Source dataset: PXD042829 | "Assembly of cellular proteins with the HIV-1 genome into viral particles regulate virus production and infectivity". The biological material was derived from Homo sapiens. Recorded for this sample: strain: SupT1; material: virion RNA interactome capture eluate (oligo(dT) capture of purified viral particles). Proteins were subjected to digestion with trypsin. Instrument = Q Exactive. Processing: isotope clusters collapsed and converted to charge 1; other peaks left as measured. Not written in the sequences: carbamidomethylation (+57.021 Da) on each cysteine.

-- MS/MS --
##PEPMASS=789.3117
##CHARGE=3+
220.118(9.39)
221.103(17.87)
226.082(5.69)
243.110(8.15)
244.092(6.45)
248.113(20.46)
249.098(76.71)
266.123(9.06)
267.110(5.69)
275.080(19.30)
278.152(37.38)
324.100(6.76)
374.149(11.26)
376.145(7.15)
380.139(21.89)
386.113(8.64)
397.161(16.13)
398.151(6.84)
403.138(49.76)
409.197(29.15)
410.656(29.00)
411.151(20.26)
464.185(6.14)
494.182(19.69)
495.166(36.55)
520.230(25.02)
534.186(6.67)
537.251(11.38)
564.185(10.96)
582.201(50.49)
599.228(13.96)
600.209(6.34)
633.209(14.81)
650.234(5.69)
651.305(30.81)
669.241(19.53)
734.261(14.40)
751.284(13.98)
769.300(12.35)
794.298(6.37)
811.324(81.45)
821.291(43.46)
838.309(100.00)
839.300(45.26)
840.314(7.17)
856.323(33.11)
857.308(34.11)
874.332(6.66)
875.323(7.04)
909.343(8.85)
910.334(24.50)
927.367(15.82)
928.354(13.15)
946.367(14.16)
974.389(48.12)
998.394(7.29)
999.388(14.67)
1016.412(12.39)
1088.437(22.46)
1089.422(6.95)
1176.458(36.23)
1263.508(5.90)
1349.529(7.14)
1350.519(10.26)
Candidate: QHMDSSTSAASSSN(deam)YCNQMMK [95%]
Theoretical neutral mass: 2364.9079 Da
Mass error: +2.3 ppm
Share of listed intensity explained: 64%
Cleavages seen: 13 of 20
Protein match: Ribonuclease pancreatic (RNASE1, P61823)
Residues: 37-57
Taxon: Bos taurus
Neutral mass: 2364.913 Da
Order not fixed by the main ion series: Q1-H2, D4-S5, S6-S8, M20-K21
Marked peaks:
278.152  y2+
409.197  y3+
537.251  y4+
651.305  y5+
811.324  y6+
974.389  y7+
1089.422  y8+
1176.458  y9+
1350.519  y11+
266.123  b2+
397.161  b3+
599.228  b5+
874.332  b8+
1016.412  b10+
520.230  y4-NH3+
794.298  y6-NH3+
248.113  b2-H2O+
249.098  b2-NH3+
380.139  b3-NH3+
494.182  b4-H2O+
495.166  b4-NH3+
582.201  b5-NH3+
669.241  b6-NH3+
769.300  b7-H2O+
856.323  b8-H2O+
857.308  b8-NH3+
927.367  b9-H2O+
928.354  b9-NH3+
464.185  b9-H2O++
998.394  b10-H2O+
999.388  b10-NH3+
243.110  NQ internal
275.080  CN internal
324.100  YC internal
374.149  NQM internal
403.138  CNQ internal